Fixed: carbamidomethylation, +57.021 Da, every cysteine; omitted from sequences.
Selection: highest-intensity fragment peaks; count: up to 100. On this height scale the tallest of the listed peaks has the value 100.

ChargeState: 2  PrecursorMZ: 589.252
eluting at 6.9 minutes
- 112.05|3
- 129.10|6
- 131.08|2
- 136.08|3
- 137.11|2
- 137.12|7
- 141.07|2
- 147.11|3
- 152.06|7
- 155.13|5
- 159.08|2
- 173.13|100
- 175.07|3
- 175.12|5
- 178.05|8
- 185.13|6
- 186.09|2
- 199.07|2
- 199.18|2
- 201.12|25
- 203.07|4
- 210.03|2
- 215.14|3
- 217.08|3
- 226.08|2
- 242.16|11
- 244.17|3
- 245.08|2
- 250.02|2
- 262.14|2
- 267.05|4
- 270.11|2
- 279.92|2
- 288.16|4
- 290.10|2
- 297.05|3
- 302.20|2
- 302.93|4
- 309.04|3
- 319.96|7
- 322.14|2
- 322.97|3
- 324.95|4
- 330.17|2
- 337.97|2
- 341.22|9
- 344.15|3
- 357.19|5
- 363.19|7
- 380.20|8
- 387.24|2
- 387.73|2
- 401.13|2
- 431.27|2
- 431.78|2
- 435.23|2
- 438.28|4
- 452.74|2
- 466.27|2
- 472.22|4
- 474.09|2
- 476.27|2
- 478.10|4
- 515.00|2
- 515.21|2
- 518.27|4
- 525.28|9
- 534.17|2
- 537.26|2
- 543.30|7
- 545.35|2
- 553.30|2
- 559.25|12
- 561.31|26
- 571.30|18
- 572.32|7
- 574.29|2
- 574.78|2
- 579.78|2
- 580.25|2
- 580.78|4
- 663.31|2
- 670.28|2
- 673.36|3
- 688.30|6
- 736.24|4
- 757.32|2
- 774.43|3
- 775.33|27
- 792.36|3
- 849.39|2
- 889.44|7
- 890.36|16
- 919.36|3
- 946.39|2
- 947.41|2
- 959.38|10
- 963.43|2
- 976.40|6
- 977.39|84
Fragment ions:
- 137.12: y1-H2O
- 155.13: y1
- 173.13: a2
- 175.07: int. SD-CO
- 199.07: int. SE-H2O
- 201.12: b2
- 203.07: int. SD
- 217.08: int. SE
- 242.16: y2
- 288.16: b3
- 290.10: int. SDS
- 357.19: y3
- 472.22: y4
- 559.25: y5
- 580.25: p-H2O^2
- 670.28: y6-H2O
- 688.30: y6
- 757.32: y7-H2O
- 775.33: y7
- 890.36: y8
- 959.38: y9-H2O
- 977.39: y9
ID: SLSDSESDDSK[+8.0142] [secure]
Chemical formula: C38[13C]6H72N10[15N]2O25 | Matched intensity: 53% | Bonds covered: 9 of 10 | Protein's organism: Homo sapiens | Neutral mass: 1176.489 Da

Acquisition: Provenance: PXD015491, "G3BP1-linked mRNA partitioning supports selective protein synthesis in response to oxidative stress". The specimen is from Homo sapiens. Sample details: strain: PC-3; material: cells; extract: streptavidin pull-down of APEX-biotinylated proteins; silac mix: light empty-vector APEX control and heavy APEX-G3BP1. Cleaved with trypsin. Fragmentation: HCD; instrument: Orbitrap Fusion Lumos.